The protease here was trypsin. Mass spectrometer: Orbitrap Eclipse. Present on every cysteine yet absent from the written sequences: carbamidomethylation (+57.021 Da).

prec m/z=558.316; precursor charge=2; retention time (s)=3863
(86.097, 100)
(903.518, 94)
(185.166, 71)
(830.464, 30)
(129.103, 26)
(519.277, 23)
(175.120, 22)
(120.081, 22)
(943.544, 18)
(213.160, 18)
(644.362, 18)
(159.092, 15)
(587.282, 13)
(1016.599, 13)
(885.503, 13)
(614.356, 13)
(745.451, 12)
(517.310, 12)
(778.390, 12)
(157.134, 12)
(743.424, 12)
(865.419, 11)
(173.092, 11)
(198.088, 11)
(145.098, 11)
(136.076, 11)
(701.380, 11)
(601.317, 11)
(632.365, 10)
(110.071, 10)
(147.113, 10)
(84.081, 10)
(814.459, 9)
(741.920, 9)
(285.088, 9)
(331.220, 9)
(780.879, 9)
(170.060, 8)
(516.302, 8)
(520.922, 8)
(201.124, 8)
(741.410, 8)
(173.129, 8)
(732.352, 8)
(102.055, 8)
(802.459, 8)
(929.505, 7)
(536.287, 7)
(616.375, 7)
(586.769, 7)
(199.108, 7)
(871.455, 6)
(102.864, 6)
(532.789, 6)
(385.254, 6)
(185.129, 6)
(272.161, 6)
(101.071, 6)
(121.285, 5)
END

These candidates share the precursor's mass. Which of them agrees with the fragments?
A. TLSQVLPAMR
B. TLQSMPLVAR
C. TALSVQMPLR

The answer is C, TALSVQMPLR.

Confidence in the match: very strong
What each peak is: 86.097: imm. L/I, 101.071: imm. Q, 145.098: a2, 173.092: b2, 175.120: y1, 272.161: internal-ALS, 385.254: y3, 516.302: y4, 644.362: y5, 743.424: y6, 830.464: y7, 943.544: y8